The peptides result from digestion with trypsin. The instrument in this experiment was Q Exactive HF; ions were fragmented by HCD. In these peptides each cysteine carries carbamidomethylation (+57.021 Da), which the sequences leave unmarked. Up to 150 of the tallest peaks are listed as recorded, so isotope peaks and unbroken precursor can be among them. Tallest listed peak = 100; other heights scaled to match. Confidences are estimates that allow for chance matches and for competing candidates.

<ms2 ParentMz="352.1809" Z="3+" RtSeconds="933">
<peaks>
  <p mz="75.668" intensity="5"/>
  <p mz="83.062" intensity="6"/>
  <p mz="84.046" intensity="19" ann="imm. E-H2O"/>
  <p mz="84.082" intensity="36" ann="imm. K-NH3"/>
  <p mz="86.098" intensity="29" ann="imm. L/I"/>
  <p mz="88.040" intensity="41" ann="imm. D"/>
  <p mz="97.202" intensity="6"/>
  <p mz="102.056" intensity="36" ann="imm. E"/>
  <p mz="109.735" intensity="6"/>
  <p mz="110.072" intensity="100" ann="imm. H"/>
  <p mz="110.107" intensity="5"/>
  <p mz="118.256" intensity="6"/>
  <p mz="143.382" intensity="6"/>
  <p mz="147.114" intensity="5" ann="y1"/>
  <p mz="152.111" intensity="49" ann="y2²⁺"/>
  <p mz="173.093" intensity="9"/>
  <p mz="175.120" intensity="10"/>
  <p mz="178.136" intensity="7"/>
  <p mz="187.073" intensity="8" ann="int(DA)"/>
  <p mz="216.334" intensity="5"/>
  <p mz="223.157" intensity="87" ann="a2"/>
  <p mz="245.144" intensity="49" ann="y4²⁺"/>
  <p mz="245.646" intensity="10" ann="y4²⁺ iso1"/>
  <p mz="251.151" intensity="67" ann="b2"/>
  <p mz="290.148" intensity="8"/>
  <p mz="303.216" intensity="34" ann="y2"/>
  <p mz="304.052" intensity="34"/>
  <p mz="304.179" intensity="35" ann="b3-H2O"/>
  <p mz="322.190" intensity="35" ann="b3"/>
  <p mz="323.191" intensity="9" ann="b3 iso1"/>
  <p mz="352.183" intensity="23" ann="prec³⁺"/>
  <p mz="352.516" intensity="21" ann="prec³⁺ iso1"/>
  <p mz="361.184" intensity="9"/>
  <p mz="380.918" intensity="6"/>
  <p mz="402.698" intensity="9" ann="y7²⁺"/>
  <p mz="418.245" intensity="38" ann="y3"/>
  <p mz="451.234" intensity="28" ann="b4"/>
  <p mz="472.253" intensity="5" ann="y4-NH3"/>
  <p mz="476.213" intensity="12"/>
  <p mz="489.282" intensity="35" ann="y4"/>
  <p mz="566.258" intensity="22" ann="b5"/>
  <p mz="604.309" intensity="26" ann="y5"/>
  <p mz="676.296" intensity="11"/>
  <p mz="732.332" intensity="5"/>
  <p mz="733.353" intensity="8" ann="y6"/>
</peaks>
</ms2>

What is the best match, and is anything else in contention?
#1 HIAEDADRK, 0.99

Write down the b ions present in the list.
b2, b3, b4 and b5.

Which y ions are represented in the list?
y1, y2, y3, y4, y5, y6 and y7.